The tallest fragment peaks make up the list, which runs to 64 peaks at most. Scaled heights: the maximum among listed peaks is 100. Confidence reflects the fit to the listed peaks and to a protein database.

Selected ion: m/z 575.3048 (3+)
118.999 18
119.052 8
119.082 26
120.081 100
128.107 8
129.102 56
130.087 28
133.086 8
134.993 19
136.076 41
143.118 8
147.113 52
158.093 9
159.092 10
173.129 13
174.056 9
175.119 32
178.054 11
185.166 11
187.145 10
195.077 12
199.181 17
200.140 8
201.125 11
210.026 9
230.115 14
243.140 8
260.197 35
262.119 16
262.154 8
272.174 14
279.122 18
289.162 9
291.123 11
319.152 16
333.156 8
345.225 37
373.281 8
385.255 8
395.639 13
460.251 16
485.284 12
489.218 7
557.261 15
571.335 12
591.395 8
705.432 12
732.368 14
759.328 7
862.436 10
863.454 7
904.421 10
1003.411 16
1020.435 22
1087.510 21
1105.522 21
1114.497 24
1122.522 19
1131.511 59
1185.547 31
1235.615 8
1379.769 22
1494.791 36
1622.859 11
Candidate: TQDERELFNFAIIK (almost certain, 99%)
Mods: none; Elemental formula: C78H122N20O24; Theoretical neutral mass: 1722.8941 Da; Precursor error: -0.9 ppm; Bonds covered: 8 of 13; Protein match: Superkiller protein 3 (SKI3, P17883); Residues: 1173-1186; Species: Saccharomyces cerevisiae
Assigned peaks: 120.08 = Imm-F, 129.10 = y1-H2O, 130.09 = y1-NH3, 147.11 = y1, 187.15 = y3++, 230.12 = b2, 260.20 = y2, 333.16 = int(NFA), 373.28 = y3, 705.43 = y6, 759.33 = b6, 1379.77 = y11, 1494.79 = y12, 1622.86 = y13

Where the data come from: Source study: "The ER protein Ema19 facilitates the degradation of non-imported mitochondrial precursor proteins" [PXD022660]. Organisms in this study: Chlamydomonas reinhardtii and Saccharomyces cerevisiae. Sample conditions: material: cell lysate; medium: full medium with 2% glucose; extract: GFP-Trap co-immunoprecipitation, on-bead tryptic digest. Digested with trypsin. Data were collected on Q Exactive HF. The peak lists were processed by MaxQuant, which moves fragments of known charge to their 1+ m/z.